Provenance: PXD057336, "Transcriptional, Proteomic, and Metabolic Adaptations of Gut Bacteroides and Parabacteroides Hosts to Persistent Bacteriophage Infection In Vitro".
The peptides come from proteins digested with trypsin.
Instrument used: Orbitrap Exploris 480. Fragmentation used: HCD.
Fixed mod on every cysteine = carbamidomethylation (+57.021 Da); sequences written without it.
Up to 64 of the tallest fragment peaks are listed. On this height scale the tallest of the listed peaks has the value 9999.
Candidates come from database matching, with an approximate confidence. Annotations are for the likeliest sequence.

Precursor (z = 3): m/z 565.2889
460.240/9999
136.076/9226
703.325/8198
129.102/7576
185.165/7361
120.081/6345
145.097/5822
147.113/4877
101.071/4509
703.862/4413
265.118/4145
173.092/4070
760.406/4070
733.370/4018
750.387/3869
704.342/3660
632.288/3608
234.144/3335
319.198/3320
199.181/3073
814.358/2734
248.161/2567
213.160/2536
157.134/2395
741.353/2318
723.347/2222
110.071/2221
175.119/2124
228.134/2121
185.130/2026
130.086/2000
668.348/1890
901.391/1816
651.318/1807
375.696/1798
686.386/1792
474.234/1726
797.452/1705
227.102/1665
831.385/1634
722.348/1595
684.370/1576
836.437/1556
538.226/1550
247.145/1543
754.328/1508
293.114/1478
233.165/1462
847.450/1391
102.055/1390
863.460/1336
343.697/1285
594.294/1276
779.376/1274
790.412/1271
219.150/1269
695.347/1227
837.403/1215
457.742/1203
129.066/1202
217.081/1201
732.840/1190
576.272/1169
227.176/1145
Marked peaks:
y1 +K 147.113
y2 +S 234.144
y4 +PE 460.240
y6 +GD 632.288
y7 +A 703.325
y8 +Q 831.385
y13++ 741.353
b2 +VI 213.160
b6 750.387
b6++ 375.696
y1-H2O 129.102
y1-NH3 130.086
y3-H2O++ 173.092
y8-NH3 814.358
y13-NH3++ 732.840
b6-CH4SO 686.386
b13-NH3++ 722.348
a2 185.165
internal AG 129.066
internal ES 217.081
internal PE 227.102
Q immonium 101.071
E immonium 102.055
F immonium 120.081
Likeliest peptide: VIKDFM(+15.99)IQAGDPESK
Confidence: 99%
Molecular formula: C74H120N18O25S
Theoretical neutral mass: 1692.8393 Da
Precursor mass error: +3.3 ppm
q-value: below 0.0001
Residues whose order the peaks leave open: V1-I2, K3-M6, G10-D11, P12-E13